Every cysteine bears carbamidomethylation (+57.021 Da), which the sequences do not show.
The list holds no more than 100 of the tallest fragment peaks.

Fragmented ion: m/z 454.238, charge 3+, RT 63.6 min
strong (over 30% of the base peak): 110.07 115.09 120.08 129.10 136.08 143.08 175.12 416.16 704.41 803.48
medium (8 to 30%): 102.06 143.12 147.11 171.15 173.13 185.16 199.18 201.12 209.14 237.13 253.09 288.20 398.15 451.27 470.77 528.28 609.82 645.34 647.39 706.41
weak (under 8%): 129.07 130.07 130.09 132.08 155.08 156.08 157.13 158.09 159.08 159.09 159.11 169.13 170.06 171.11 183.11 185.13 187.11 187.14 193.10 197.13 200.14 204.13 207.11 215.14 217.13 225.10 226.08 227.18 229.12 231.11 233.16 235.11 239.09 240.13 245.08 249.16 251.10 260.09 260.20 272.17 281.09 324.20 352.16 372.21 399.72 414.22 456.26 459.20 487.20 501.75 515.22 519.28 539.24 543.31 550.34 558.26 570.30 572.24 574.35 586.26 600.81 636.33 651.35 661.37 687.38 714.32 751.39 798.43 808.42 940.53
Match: AAYDHVGPVYLR
Match confidence: 99%
Precursor neutral mass: 1359.692 Da; Order not shown by the fragments: none
Explained peaks:
- imm H, 110.07
- a2, 115.09
- imm Y, 136.08
- b2, 143.08
- GP internal, 155.08
- y1-NH3, 158.09
- PV-CO internal, 169.13
- y1, 175.12
- PV internal, 197.13
- AY-CO internal, 207.11
- HV-CO internal, 209.14
- DH-CO internal, 225.10
- AY internal, 235.11
- HV internal, 237.13
- DH internal, 253.09
- y2, 288.20
- y5^2, 324.20
- DHV internal, 352.16
- YDH internal, 416.16
- y3, 451.27
- y8^2, 470.77
- AYDH internal, 487.20
- YDHV internal, 515.22
- y9-H2O^2, 519.28
- y9^2, 528.28
- y4, 550.34
- y10-H2O^2, 600.81
- y10^2, 609.82
- y11-H2O^2, 636.33
- y11^2, 645.34
- y5, 647.39
- y6-NH3, 687.38
- y6, 704.41
- b7, 714.32
- y7, 803.48
- y8, 940.53

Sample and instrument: Proteolytic enzyme: trypsin.